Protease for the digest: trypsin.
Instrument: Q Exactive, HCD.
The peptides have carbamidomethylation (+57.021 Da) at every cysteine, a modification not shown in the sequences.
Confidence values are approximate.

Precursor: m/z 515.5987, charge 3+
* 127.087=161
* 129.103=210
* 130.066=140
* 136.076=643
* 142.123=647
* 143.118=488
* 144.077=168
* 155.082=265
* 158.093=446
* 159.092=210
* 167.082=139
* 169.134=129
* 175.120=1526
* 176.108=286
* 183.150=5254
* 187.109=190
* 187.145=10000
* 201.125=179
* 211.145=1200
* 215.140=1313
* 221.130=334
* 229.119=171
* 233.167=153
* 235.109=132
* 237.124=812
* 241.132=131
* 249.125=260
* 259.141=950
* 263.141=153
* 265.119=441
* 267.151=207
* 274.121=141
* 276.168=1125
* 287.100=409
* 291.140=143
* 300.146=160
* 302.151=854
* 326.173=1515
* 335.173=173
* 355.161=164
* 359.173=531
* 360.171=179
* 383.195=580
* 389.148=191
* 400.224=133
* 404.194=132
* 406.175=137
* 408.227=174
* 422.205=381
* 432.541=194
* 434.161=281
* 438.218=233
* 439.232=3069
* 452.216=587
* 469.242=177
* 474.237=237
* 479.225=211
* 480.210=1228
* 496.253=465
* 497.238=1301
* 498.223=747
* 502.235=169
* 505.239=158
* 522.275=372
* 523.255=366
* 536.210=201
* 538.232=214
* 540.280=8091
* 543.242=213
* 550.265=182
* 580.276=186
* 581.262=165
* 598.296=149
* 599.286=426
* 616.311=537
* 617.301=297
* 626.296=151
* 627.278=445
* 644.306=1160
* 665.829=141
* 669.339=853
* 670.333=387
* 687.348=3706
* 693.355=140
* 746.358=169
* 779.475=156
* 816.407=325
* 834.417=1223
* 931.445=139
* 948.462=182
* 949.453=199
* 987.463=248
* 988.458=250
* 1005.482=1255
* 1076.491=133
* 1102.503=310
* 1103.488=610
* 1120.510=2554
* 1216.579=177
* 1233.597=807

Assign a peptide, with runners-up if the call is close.
TIPIDGNFFTYTR
Match probability: 0.99

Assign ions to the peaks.
ion	m/z
y1	175.120
y2	276.168
y3	439.232
y4	540.280
y5	687.348
y6	834.417
y7	948.462
y8	1005.482
y9	1120.510
y10	1233.597
y10(2+)	617.301
y11(2+)	665.829
b2	215.140
y1-17	158.093
y2-17	259.141
y3-17	422.205
y4-17	523.255
y5-18	669.339
y5-18(2+)	335.173
y6-18	816.407
y9-18	1102.503
y9-17	1103.488
y10-17	1216.579
b7-18	693.355
a2	187.145
int IP-28	183.150
int ID-28	201.125
int IP	211.145
int FT-28	221.130
int ID	229.119
int TY-28	237.124
int FT	249.125
int TY	265.119
int DGN	287.100
int PID	326.173
int PIDG	383.195
int PIDGN	497.238
int PIDGNF	644.306
Imm-Y	136.076

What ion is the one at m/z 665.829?
Peak m/z 665.829 -> y11(2+): the last 11 residues (PIDGNFFTYTR), charge 2+.

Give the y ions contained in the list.
y1, y2, y3, y4, y5, y6, y7, y8, y9, y10 and y11.

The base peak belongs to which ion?
mz=187.145; ion=a2; description=the first 2 residues (TI), charge 1+, minus CO

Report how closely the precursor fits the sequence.
The calculated m/z comes out at 515.5963, for an error of +4.6 ppm.